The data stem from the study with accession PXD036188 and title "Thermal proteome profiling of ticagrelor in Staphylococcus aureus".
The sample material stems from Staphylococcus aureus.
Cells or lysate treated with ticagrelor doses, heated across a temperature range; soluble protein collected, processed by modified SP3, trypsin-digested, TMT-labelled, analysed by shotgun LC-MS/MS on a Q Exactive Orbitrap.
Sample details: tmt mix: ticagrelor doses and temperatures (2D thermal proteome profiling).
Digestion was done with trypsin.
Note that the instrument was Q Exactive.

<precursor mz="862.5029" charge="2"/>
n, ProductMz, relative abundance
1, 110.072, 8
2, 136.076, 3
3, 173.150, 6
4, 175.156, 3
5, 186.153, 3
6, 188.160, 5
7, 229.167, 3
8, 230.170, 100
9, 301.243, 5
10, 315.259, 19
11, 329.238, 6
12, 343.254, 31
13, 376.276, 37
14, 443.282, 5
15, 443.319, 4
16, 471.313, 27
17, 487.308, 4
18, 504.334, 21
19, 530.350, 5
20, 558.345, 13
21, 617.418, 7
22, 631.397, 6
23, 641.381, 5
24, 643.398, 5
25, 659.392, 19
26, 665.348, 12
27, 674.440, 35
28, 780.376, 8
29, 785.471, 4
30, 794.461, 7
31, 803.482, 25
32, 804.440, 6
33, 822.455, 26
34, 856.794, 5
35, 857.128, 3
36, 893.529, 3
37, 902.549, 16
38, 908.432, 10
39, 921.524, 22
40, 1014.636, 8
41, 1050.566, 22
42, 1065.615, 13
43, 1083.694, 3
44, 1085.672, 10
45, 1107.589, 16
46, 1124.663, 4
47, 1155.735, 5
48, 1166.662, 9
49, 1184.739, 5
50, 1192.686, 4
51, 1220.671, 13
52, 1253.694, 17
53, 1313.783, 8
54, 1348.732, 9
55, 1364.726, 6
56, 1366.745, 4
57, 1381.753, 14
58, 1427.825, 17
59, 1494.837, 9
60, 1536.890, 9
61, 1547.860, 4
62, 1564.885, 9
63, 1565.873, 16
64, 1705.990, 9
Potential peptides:
1) (+229.16)-LQSTYVEGLQK(+229.16), probability 0.99
Mods: a TMT 6/10/11-plex tag on the N-terminus and a TMT 6/10/11-plex tag on K11 | Molecular formula: C72[13C]8H132N16[15N]2O23 | Precursor error: -0.5 ppm | Bonds covered: 10 of 10 | Neutral mass: 1722.991 Da
Marked peaks: 136.076 immonium Y; 230.170 whole tag; 315.259 a1; 343.254 b1; 376.276 y1; 443.319 a2; 471.313 b2; 487.308 y2-NH3; 504.334 y2; 530.350 a3; 558.345 b3; 617.418 y3; 631.397 a4; 641.381 b4-H2O; 659.392 b4; 674.440 y4; 785.471 y5-H2O; 794.461 a5; 803.482 y5; 804.440 b5-H2O; 822.455 b5; 893.529 a6; 902.549 y6; 921.524 b6; 1050.566 b7; 1065.615 y7; 1107.589 b8; 1166.662 y8; 1220.671 b9; 1253.694 y9; 1348.732 b10; 1364.726 y10-NH3; 1381.753 y10